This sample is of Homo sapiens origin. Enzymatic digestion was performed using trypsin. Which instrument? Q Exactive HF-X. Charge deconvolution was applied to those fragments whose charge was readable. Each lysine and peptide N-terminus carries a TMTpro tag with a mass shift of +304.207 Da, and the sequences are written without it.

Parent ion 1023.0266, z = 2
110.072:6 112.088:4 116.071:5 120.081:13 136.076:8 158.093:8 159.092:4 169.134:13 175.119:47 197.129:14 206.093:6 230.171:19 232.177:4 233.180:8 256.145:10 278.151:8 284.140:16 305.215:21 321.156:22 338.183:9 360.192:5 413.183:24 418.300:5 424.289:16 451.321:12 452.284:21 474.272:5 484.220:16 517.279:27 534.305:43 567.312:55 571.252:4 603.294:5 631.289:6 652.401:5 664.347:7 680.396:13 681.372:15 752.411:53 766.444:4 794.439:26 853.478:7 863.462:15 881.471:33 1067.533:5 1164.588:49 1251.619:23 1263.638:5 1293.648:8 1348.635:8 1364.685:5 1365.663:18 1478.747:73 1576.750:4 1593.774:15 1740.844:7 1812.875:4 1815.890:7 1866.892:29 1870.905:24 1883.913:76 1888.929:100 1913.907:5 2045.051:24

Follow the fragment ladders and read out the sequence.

Neutral mass 2044.039 Da (precursor m/z 1023.0266, 2+).

The y-ion series, read from the C-terminus, with a start of 19.018 (water plus a proton):
y1 175.119: +156.101 = R
y2 338.183: +163.064 = Y
y4 534.305: +196.122 = possibly P + V (order not shown)
y5 681.372: +147.067 = F
y6 752.411: +71.039 = A
y8 1067.533: +315.122 = possibly E + W (order not shown)
y10 1251.619: +184.086 = possibly P + S (order not shown)
y11 1365.663: +114.044 = N
y12 1478.747: +113.084 = L/I
y13 1593.774: +115.027 = D
Delta mass, final y ion to intact peptide (MH+): 451.27 = F with the terminal +304.21

Reading from the N-terminal end, the b series starts at a proton (1.007):
b1 452.284: +451.277 = F with the terminal +304.21
b2 567.312: +115.028 = D
b3 680.396: +113.084 = L/I
b4 794.439: +114.043 = N
b5 881.471: +87.032 = S
b(n) 1293.648: +412.177 = a stretch that the mass alone does not identify
b(n) 1364.685: +71.037 = A

b 881.471 plus y 1067.533 differs from the neutral mass plus two protons by 97.05 = P

Reading, N- to C-terminus: FDLNSP[315.122]AF[196.122]YR (unresolved stretches are given as masses). Read L as L or I.

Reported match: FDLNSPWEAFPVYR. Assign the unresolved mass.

The gap of 315.122 is WE, calculated 315.122.
The gap of 196.122 is PV, calculated 196.121.
Peptide mass: 2044.038 Da (calculated).

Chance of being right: 0.99
What each peak is: R-NH3 immonium 112.088; F immonium 120.081; Y immonium 136.076; y1-NH3 158.093; W immonium 159.092; internal-PV-CO 169.134; y1 175.119; internal-PV 197.129; internal-PW-CO 256.145; internal-PW 284.140; intact tag 305.215; y2-NH3 321.156; y2 338.183; internal-PVY 360.192; internal-PWE 413.183; a1 424.289; b1 452.284; internal-PWEA 484.220; y4-NH3 517.279; y4 534.305; b2 567.312; internal-PWEAF 631.289; a3 652.401; y5-NH3 664.347; b3 680.396; y5 681.372; y6 752.411; a4 766.444; b4 794.439; a5 853.478; b5-H2O 863.462; b5 881.471; y8 1067.533; y10 1251.619; b8 1293.648; y11-NH3 1348.635; b9 1364.685; y11 1365.663; y12 1478.747; y13-NH3 1576.750; y13 1593.774; p 2045.051